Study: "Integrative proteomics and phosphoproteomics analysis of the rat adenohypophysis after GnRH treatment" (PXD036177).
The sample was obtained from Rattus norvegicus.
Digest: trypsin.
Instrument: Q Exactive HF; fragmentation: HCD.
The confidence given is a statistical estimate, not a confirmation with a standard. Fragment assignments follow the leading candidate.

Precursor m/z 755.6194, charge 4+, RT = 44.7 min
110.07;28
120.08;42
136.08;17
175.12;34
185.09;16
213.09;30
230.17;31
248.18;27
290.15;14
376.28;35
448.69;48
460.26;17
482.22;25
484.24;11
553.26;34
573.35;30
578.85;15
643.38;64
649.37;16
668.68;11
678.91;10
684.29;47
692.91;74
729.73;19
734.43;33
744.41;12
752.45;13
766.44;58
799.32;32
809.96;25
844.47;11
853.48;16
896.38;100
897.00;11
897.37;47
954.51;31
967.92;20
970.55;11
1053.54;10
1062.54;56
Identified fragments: y1 +R at 175.12, y3 +FC(+57.02) at 482.22, y4 +A at 553.26, y5 +M at 684.29, y6 +D at 799.32, y7 +P at 896.38, y7^2 at 448.69, b2 +(+229.16)-TE at 460.26, b3 +L at 573.35, b6^2 +PEK(+229.16) at 578.85, b7^2 +E at 643.38, b8^2 +V at 692.91, b9^2 +F at 766.44, b10^2 +S at 809.96, b11^2 +S at 853.48, b12^2 +S at 897.00, b13^2 +D at 954.51, b15^2 +TD at 1062.54, b11-H2O^2 at 844.47, b15-H2O^2 at 1053.54, int. DP-CO at 185.09, int. DP at 213.09, imm F at 120.08, whole tag at 230.17
Proposed peptide: (+229.16)-TELPEK(+229.16)EVFSSSDTDPDMAFC(+57.02)R, 99%
Modified residues: a TMT 6/10/11-plex tag on the N-terminus, a TMT 6/10/11-plex tag on K6 and carbamidomethylation on C21; Chemical formula: C124[13C]8H205N29[15N]2O45S2; Calculated monoisotopic mass: 3018.4356 Da; Precursor error: +4.3 ppm; Share of listed intensity explained: 72%; Source protein: Multifunctional procollagen lysine hydroxylase and glycosyltransferase LH3 (Plod3, Q5U367); Measured neutral mass: 3018.448 Da; Stretches of unproven order: T1-E2, P4-K6, T14-D15, F20-C21